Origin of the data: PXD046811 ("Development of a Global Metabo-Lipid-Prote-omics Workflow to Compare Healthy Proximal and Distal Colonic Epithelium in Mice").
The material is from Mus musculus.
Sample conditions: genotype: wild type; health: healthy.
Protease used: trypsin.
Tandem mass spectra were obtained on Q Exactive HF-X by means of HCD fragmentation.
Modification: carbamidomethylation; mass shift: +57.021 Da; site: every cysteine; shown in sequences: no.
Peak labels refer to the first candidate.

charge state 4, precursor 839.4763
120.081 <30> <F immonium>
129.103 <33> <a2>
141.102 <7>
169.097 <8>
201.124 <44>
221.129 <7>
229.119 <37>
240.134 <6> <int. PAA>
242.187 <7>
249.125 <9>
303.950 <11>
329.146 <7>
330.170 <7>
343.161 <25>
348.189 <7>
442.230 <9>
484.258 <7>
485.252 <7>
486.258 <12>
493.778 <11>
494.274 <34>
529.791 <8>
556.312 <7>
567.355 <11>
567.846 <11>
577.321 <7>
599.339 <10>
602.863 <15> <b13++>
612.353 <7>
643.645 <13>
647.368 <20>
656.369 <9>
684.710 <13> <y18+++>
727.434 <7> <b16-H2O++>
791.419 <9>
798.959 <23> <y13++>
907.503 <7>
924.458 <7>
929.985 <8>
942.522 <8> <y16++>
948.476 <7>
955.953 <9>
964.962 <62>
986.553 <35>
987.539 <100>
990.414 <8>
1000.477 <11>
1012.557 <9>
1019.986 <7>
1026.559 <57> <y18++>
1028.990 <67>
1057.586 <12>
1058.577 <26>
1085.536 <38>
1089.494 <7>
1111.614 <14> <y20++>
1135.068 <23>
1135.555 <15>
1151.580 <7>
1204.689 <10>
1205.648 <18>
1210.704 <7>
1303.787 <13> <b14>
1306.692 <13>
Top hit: GVAGALRPLLQGAVPAASEPPVLDVKRPFLCR (prob. 0.60); or anything else (prob. 0.40)
Precursor neutral mass: 3353.876 Da
Likely co-fragmented peptide: DLNVDGFNDVVIGAPLEDDHAGAVYIYHGSGK/4 at m/z 840.16, with b2 229.119, b3 343.161, y4 348.189, b4 442.230, y5 485.252, y8 924.458, b9 990.414, b10 1089.494